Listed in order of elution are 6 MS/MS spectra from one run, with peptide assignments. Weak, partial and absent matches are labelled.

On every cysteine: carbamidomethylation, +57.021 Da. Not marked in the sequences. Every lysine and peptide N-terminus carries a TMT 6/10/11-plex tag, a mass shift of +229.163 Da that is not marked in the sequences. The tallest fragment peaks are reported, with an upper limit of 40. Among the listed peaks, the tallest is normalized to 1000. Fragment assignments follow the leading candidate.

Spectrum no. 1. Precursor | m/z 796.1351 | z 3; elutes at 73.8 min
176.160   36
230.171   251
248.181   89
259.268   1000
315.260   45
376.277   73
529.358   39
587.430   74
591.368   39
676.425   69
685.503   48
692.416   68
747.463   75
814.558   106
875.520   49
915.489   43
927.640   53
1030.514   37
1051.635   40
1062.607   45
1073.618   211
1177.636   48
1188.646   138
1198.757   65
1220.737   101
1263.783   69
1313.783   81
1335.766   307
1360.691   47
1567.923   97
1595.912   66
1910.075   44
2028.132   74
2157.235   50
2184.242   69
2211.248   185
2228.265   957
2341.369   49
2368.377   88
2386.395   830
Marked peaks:
376.28 y1 +K
591.37 y3 +NT
692.42 y4 +T
1051.64 y7 +LFV
1188.65 y8 +D[+21.9819]
1360.69 y10 +GD
587.43 b1 +K
814.56 b3 +VQ
927.64 b4 +L
1198.76 b7 +VGD
1335.77 b8 +D[+21.9819]
1595.91 b10 +LF
1910.08 b13 +VTN
1567.92 a10
2386.40 precursor
230.17 tag ion
Possible identities:
#1 KVQLVGDDLFVTNTK with a sodium ion in place of a proton (+21.982 Da) (unlocalised) - 90%

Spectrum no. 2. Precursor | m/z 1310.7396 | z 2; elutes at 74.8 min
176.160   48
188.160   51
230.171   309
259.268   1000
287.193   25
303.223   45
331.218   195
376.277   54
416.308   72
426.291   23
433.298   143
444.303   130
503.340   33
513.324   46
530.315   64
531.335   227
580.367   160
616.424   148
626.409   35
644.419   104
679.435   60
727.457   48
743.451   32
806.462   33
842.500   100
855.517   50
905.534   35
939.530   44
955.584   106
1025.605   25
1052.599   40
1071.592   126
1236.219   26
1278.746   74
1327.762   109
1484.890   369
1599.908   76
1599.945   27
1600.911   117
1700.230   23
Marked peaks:
376.28 y1 +K
433.30 y2 +G
580.37 y3 +F
679.44 y4 +V
842.50 y5 +Y
955.58 y6 +I
1484.89 y9 +GKD
1599.91 y10 +N[+0.9840]
331.22 b1 +T
444.30 b2 +I
531.34 b3 +S
644.42 b4 +I
1052.60 y7-H2O
426.29 b2-H2O
513.32 b3-H2O
626.41 b4-H2O
727.46 b5-CH4SO
855.52 b6-CH4SO
1071.59 b8-CH4SO
303.22 a1
416.31 a2
503.34 a3
616.42 a4
530.32 N[+0.9840]GK internal
230.17 tag ion
1600.91 y10 isotope
Possible identities:
#1 TISIM[+15.9949]QTN[+0.9840]GKDIYVFGK picked at isotope +1 - 90%
Modifications: oxidation on M5 and deamidation on N8

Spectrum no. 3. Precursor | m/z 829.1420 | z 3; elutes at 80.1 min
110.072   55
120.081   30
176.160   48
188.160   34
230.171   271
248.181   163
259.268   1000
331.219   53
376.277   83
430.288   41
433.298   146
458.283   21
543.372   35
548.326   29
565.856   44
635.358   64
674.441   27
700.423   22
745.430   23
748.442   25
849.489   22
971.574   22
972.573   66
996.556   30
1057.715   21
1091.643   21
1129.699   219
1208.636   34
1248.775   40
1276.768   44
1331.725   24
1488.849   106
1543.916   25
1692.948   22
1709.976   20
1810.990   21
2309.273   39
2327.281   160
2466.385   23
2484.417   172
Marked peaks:
376.28 y1 +K
433.30 y2 +G
548.33 y3 +N[+0.9840]
635.36 y4 +S
748.44 y5 +I
849.49 y6 +T
996.56 y7 +F
1208.64 y9 +PD
331.22 b1 +T
430.29 b2 +V
543.37 b3 +L
1129.70 b6 +NKD
1276.77 b7 +F
1488.85 b9 +PD
1248.78 a7
2484.42 precursor
700.42 LNKD internal
120.08 F immonium
230.17 tag ion
Possible identities:
#1 TVLNKDFPDFTISN[+0.9840]GK picked at isotope +1 - 90%
Modifications: deamidation on N14

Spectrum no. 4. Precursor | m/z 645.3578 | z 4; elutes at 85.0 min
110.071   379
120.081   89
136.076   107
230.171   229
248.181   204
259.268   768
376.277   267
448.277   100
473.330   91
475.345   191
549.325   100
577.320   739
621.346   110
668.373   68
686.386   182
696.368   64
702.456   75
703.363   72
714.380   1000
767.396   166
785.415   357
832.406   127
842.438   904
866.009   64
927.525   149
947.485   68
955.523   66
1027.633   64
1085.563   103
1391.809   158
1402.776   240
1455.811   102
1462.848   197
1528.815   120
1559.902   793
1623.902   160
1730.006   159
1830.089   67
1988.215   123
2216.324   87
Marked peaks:
376.28 y1 +K
475.35 y2 +V
1455.81 y11
1623.90 y13 +PA
448.28 b2 +AF
577.32 b3 +E
714.38 b4 +H
785.42 b5 +A
842.44 b6 +G
955.52 b7 +L
1391.81 y11-CH4SO
1462.85 y12-CH4SO
1559.90 y13-CH4SO
1730.01 y15-CH4SO
696.37 b4-H2O
549.33 a3
686.39 a4
927.53 a7
110.07 H immonium
120.08 F immonium
230.17 tag ion
Possible identities:
#1 AFEHAGLPAGVLNVM[+15.9949]LTDVK with a sodium ion in place of a proton (+21.982 Da) (unlocalised) - 40%

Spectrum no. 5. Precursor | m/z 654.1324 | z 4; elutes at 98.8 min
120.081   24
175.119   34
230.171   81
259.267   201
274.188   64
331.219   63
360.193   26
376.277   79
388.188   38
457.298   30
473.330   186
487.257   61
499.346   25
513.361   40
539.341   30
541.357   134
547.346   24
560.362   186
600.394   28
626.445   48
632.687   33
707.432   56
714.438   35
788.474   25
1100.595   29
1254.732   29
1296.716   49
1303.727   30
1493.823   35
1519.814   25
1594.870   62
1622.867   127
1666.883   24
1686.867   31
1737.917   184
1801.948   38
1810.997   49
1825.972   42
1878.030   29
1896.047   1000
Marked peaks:
376.28 y1 +K
473.33 y2 +P
788.47 y5 +SDI
499.35 b3 +IGV
600.39 b4 +T
714.44 b6 +GG
1100.60 b11
1296.72 b13-H2O
230.17 tag ion
Possible identities:
#1 IGVTGGSQGGGLTIAAAALSDIPK picked at isotope +1 - 90%
Modifications: only the fixed ones
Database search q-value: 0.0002

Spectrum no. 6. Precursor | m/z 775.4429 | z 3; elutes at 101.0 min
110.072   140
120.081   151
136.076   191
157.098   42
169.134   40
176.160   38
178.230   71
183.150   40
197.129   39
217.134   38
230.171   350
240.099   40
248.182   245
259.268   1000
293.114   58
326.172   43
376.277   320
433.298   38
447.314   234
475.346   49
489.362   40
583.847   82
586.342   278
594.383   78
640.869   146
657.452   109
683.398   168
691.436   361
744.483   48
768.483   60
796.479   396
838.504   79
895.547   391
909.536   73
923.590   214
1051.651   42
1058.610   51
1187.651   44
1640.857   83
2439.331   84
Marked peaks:
376.28 y1 +K
447.31 y2 +A
594.38 y3 +F
691.44 y4 +P
838.50 y5 +F
909.54 y6 +A
586.34 b4
683.40 b5 +P
796.48 b6 +I
895.55 b7 +V
1058.61 b8 +Y
1187.65 b9 +E
768.48 a6
293.11 YE internal
326.17 DPI internal
120.08 F immonium
136.08 Y immonium
230.17 tag ion
Possible identities:
#1 LAGDPIVYEQVAFPFAK picked at isotope +1 - 99%
Modifications: only the fixed ones
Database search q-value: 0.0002

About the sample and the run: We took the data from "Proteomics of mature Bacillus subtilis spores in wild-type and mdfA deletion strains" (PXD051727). Sample species: Bacillus subtilis PY79. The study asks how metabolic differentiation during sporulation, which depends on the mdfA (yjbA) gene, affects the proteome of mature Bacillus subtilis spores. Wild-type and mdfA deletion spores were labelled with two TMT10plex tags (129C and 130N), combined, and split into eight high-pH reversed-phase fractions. Enzyme used for proteolysis: trypsin. Instrument: Orbitrap Fusion.